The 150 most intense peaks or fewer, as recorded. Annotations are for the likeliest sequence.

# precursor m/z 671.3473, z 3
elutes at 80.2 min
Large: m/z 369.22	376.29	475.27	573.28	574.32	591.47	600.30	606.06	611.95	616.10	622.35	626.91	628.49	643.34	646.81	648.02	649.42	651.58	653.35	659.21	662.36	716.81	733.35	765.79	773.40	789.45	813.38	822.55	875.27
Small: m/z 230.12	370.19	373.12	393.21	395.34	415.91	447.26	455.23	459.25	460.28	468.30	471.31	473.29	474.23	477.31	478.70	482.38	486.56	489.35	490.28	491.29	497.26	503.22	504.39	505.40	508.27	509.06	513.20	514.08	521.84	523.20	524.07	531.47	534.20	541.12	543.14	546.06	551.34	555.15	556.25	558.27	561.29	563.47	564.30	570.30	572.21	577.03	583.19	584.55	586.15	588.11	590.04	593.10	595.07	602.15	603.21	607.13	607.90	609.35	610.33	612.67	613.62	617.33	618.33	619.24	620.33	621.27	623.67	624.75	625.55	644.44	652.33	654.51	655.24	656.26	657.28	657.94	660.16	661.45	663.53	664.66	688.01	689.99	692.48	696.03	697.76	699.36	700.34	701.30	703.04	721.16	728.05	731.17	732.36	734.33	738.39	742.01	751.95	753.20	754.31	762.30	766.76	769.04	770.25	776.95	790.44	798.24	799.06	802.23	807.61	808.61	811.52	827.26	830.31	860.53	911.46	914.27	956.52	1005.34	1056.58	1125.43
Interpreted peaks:
- 369.22: y3 +PPR
- 482.38: y4 +L
- 789.45: y7 +PPL
- 395.34: y7^2
- 956.52: y8 +S(+79.97)
- 733.35: b5
- 1056.58: b8 +PPE
- 765.79: b12^2
- 822.55: b13^2 +L
- 600.30: b4-H2O
- 611.95: b10-H3PO4^2
- 716.81: b12-H3PO4^2
- 773.40: b13-H3PO4^2
- 543.14: y9^2 or y10-H3PO4^2
- 591.47: y11-H3PO4^2 or y10^2
- 813.38: b13-H2O^2 or b6-NH3
- 370.19: y3 M+1
- 734.33: b5 M+1
- 790.44: y7 M+1
Peptide call: (+229.16)-TSISDPPES(+79.97)PPLLPPR - 99%
Mods: a TMT 6/10/11-plex tag on the N-terminus and phosphorylation on S9
Elemental formula: C84[13C]4H144N20[15N]O30P
Precursor mass error: -1.5 ppm
Explained intensity: 25%
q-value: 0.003
Protein: Son of sevenless homolog 1 (SOS1, Q07889)
Species: Homo sapiens
Measured neutral mass: 2011.020 Da

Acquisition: Species of origin: Homo sapiens. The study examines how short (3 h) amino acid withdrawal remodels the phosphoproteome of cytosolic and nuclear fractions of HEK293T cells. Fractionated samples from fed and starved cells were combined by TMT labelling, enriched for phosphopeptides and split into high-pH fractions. Conditions of this sample: strain: HEK293T; material: cells; extract: phosphopeptide enrichment (Fe-NTA); fraction: 5. Digest: trypsin. How were the spectra acquired? On Orbitrap Fusion Lumos, using CID. Low-resolution MS/MS; allow 0.5 m/z on fragment masses.